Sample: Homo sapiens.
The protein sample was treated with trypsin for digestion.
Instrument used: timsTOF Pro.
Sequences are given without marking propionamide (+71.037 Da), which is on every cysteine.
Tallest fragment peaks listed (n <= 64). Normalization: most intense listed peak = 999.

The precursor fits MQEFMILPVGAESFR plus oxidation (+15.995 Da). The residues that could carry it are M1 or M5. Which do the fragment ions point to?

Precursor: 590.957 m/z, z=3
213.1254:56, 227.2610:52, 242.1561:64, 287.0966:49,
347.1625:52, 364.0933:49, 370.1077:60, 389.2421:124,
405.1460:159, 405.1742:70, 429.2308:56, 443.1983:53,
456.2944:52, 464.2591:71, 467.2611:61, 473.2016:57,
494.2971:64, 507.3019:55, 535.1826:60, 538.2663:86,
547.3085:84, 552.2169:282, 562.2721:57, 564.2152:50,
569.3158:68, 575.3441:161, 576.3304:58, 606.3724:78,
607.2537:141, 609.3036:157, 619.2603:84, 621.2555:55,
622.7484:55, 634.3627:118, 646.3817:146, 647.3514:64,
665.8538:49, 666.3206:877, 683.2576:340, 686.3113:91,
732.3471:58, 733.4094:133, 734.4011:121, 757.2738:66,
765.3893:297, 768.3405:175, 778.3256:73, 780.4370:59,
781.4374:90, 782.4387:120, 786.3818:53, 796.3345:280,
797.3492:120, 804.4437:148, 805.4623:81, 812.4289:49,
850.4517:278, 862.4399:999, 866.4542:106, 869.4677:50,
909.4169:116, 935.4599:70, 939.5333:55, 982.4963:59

M1, not M5, is consistent with b3 at 405.1460, b4 at 552.2169 and y14²⁺ at 812.4289. So it is M1: M[+15.9949]QEFMILPVGAESFR.

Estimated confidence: 99%
Labelled peaks: 862.4399 = y8, 666.3206 = y6, 683.2576 = b5, 765.3893 = y7, 552.2169 = b4, 796.3345 = b6, 768.3405 = a6, 405.1460 = b3, 609.3036 = y5, 909.4169 = b7, 538.2663 = y4, 619.2603 = b5-CH4SO, 778.3256 = b6-H2O, 535.1826 = b4-NH3, 732.3471 = b6-CH4SO, 812.4289 = y14²⁺